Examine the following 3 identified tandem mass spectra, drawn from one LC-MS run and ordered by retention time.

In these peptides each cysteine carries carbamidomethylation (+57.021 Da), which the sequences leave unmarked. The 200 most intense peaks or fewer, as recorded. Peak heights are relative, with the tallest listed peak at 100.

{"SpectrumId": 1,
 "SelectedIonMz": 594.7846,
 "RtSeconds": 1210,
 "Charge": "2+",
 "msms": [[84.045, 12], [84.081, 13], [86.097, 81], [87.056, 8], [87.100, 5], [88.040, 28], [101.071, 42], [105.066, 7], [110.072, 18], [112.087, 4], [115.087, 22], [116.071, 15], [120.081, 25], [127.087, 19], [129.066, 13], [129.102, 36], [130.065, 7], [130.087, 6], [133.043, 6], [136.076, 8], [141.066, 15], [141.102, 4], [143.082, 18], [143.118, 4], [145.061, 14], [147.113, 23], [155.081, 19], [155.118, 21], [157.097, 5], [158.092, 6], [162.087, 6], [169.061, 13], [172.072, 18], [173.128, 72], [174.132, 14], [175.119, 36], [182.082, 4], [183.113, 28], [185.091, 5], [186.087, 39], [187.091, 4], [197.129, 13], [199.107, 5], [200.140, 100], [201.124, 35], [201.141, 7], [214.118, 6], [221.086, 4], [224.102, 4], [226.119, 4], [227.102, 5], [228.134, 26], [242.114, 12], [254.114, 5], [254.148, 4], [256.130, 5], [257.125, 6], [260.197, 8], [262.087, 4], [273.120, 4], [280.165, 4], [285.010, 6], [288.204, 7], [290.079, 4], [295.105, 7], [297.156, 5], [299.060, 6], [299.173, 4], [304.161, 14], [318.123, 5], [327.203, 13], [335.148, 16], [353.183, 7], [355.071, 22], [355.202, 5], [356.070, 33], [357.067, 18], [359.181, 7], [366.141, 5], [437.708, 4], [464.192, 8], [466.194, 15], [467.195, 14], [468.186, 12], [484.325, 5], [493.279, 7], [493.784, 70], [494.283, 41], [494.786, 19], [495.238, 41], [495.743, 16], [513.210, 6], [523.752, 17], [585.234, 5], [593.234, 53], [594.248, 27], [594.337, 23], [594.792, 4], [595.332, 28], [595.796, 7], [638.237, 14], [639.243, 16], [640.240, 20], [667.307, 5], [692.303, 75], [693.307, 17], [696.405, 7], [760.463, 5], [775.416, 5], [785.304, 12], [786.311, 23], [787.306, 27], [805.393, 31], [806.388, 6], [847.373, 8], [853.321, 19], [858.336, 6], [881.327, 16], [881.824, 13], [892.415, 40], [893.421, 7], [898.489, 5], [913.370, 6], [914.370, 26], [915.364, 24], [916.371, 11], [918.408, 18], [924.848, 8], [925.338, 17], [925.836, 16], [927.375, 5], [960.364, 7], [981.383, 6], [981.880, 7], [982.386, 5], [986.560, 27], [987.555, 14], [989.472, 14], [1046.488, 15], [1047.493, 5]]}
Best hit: AAGPSLVEECR [90%]
Fragment matches: imm. E-H2O 84.05, imm. L/I 86.10, imm. L/I isotope 87.10, imm. R-NH3 112.09, a2 115.09, imm. C(cam) 133.04, b2 143.08, y1-NH3 158.09, y1 175.12, int GPS-H2O 224.10, int AGP 226.12, int GPS 242.11, b4 297.16, y2-NH3 318.12, y2 335.15, y7-H2O 2+ 437.71, y3 464.19, y8 2+ 495.24, y8 2+ isotope 495.74, y9 2+ 523.75, precursor 2+ 594.79, y5 692.30, y5 isotope 693.31, y6 805.39, y7 892.42, y7 isotope 893.42, y8 989.47, y9 1046.49, y9 isotope 1047.49

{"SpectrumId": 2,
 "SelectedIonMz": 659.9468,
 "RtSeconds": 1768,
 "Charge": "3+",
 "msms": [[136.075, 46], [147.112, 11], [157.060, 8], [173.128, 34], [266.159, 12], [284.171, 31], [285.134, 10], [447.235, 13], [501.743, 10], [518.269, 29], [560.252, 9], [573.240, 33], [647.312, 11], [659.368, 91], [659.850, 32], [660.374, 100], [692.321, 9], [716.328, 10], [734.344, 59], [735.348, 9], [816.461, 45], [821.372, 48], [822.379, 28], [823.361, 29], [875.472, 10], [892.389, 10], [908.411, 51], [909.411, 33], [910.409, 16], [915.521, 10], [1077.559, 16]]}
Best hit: YPHFFMSCSSSEAYHK [99%]
Fragment matches: imm. Y 136.08, y1 147.11, y2-H2O 266.16, y2 284.17, int HF 285.13, y3 447.24, y4 518.27, y14 3+ 573.24, y5 647.31, b5 692.32, y6-H2O 716.33, y6 734.34, y6 isotope 735.35, y7 821.37, y7 isotope 822.38, b6 823.36, b7-H2O 892.39, y8 908.41, y8 isotope 909.41, y8 2nd isotope 910.41

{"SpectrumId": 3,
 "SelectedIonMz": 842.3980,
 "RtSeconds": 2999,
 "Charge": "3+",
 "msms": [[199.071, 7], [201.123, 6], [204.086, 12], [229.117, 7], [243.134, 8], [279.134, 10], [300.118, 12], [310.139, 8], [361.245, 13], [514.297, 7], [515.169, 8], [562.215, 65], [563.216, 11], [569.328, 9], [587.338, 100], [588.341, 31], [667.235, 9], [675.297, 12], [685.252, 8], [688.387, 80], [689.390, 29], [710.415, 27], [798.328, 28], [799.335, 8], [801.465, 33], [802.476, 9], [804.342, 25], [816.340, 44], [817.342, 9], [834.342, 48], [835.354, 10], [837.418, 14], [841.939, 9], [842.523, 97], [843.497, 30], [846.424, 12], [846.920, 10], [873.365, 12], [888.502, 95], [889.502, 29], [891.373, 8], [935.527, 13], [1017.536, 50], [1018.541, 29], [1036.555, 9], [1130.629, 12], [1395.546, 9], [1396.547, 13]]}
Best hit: ESGDGSSTLPSDFDLESLTPETLK [90%]
Fragment matches: b2-H2O 199.07, int SL 201.12, int DL 229.12, int LE 243.13, int PSD 300.12, y3 361.25, b6-H2O 515.17, int PSDFD 562.22, int PSDFD isotope 563.22, y5-H2O 569.33, y5 587.34, y5 isotope 588.34, int PSDFDL 675.30, y6 688.39, y6 isotope 689.39, y7 801.47, y7 isotope 802.48, b9-H2O 816.34, b9-H2O isotope 817.34, b9 834.34, y15-H2O 2+ 837.42, y15 2+ 846.42, y15 2+ isotope 846.92, y8 888.50, y8 isotope 889.50, y9 1017.54, y9 isotope 1018.54, y10 1130.63, b14 1395.55, b14 isotope 1396.55

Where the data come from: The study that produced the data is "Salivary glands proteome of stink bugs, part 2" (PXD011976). organism=Nezara viridula. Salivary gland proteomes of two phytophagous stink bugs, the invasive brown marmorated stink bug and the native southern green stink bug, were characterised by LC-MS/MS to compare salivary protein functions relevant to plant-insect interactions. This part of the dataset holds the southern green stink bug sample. Conditions of this sample: material: salivary glands; sex and stage: mature female; extract: soluble protein extract, trypsin digest. Digestion of the proteins employed trypsin. Recorded on Q Exactive Plus.